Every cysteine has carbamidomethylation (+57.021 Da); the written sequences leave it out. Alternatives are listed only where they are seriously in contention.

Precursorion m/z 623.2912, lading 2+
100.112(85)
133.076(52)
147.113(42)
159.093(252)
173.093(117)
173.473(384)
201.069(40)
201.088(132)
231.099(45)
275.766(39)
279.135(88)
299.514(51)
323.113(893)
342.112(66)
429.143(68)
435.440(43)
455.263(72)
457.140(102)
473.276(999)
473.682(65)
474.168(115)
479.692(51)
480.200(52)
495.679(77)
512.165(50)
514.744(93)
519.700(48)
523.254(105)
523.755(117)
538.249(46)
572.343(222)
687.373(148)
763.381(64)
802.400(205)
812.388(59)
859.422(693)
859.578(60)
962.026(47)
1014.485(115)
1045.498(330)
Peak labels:
- 147.113: y1 +K
- 473.276: y4 +PQT
- 572.343: y5 +V
- 687.373: y6 +D
- 802.400: y7 +D
- 859.422: y8 +G
- 1045.498: y9 +W
- 523.254: y9(2+)
- 201.088: b2 +AE
- 455.263: y4-H2O
- 514.744: y9-NH3(2+)
- 173.093: a2
- 474.168: int WGDD
- 159.093: Imm-W
- 523.755: y9(2+) M+1
Candidate sequences:
#1 AEWGDDVPQTK | 99%
Modified residues: none
Mass error: +0.4 ppm
Bond coverage: 7 of 10
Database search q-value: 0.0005
Species: Schizosaccharomyces japonicus
Observed mass: 1244.568 Da
Order taken from the database: A1-E2, P8-T10

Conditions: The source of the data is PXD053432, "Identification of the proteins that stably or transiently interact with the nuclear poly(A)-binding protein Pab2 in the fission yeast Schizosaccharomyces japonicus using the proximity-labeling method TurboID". In terms of species, the sample is from Schizosaccharomyces japonicus. The study asks which proteins stably or transiently associate with the nuclear poly(A)-binding protein Pab2 in fission yeast Schizosaccharomyces japonicus, as part of work on Pab2's role in centromeric heterochromatin. Biotinylated proteins from a strain expressing Pab2-TurboID were compared with those from the untagged parental strain. Experimental condition: material: vegetative cells; genotype: parental strain (untagged); treatment: no bait (parental control); extract: streptavidin enrichment of biotinylated proteins. Proteolysis was carried out with trypsin. Peptides were fragmented with HCD and the spectra were recorded on Orbitrap Fusion.